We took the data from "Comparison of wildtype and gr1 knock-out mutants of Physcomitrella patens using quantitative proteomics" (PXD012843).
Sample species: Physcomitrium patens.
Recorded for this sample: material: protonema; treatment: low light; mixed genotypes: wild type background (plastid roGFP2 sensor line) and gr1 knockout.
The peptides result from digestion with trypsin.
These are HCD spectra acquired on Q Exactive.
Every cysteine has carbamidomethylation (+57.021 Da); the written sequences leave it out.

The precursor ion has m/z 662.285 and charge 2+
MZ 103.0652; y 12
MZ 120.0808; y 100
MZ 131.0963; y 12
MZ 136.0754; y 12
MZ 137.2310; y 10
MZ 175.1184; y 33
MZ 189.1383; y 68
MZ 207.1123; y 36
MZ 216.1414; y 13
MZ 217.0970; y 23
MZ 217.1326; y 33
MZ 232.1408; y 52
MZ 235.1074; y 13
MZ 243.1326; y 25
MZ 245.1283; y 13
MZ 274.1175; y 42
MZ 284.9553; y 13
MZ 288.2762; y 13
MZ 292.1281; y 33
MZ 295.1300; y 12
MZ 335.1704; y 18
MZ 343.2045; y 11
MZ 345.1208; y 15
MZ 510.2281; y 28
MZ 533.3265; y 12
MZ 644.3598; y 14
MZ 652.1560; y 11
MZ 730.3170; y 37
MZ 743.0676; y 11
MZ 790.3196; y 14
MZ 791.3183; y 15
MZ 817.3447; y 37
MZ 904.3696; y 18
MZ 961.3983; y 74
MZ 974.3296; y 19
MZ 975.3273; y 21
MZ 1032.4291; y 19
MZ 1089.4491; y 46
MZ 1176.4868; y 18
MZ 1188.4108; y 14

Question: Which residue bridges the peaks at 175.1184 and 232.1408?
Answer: That is a gap of 57.0224, so it matches glycine (G) (residue mass 57.0215).

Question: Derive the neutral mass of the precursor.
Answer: From (m/z − 1.00728) × 2 we get 1322.555 Da.

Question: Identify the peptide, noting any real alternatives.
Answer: {"FSGAGSSGYYDGR": "99%"}

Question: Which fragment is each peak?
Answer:
120.0808,imm(F)
136.0754,imm(Y)
175.1184,y1
207.1123,a2
217.0970,b2-18
232.1408,y2
235.1074,b2
274.1175,b3-18
292.1281,b3
510.2281,y4
730.3170,y6
817.3447,y7
904.3696,y8
961.3983,y9
1032.4291,y10
1089.4491,y11
1176.4868,y12